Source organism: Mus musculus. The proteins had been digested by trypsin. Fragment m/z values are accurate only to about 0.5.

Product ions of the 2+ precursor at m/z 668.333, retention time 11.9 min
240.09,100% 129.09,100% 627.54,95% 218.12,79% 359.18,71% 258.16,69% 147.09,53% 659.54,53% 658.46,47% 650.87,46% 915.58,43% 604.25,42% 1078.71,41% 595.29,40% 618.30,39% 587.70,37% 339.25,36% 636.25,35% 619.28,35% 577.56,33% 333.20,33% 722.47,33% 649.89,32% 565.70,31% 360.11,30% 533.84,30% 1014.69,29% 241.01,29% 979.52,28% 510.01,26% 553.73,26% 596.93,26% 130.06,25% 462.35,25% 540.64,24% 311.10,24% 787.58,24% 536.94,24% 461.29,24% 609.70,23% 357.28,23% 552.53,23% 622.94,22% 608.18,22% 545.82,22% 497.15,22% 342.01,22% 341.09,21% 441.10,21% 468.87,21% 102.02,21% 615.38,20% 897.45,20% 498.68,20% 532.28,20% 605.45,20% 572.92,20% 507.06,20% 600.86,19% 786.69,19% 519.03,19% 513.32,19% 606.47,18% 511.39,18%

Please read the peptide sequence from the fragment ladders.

From precursor m/z 668.333 and charge 2+, the neutral mass comes to 1334.651 Da.

Start at 19.018 (water plus a proton) and follow the y series from the C-terminus:
y1 147.09: +128.07 = K/Q
y2 218.12: +71.03 = A
y3 333.20: +115.08 = D
y4 461.29: +128.09 = K/Q
y5 608.18: +146.89 = a gap consistent with F, or M(+15.99)
y6 722.47: +114.29 = N
y8 979.52: +257.05 = possibly A + W, or C(+57.02) + P, or E + K/Q, or R + T
y9 1078.71: +99.19 = V
Beyond the last y ion, up to the whole peptide (MH+): 256.95 = possibly A + W, or C(+57.02) + P, or E + K/Q, or R + T

b series read N-terminus first; origin at a proton (1.007):
b2 258.16: +257.15 = possibly A + W, or C(+57.02) + P, or E + K/Q, or R + T
b3 357.28: +99.12 = V

These singly charged ions give only part of the sequence: <gap 257.15>V<gap 257.05>N<gap 146.89>(K/Q)DA(K/Q).

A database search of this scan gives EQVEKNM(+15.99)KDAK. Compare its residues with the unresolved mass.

EQ weighs 257.101, for the gap of 257.15.
EK weighs 257.138, for the gap of 257.05.
M(+15.99) weighs 147.035, for the gap of 146.89.
Total: 1334.650 Da calculated, 1334.651 Da from the precursor.

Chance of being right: 0.99
Fragment matches:
* 102.02 = a(1)
* 129.09 = y(1)-H2O
* 147.09 = y(1)
* 218.12 = y(2)
* 240.09 = b(2)-H2O
* 258.16 = b(2)
* 333.20 = y(3)
* 339.25 = b(3)-H2O
* 357.28 = b(3)
* 461.29 = y(4)
* 604.25 = y(10)^2+
* 608.18 = y(5)
* 659.54 = precursor-H2O^2+
* 722.47 = y(6)
* 979.52 = y(8)
* 1078.71 = y(9)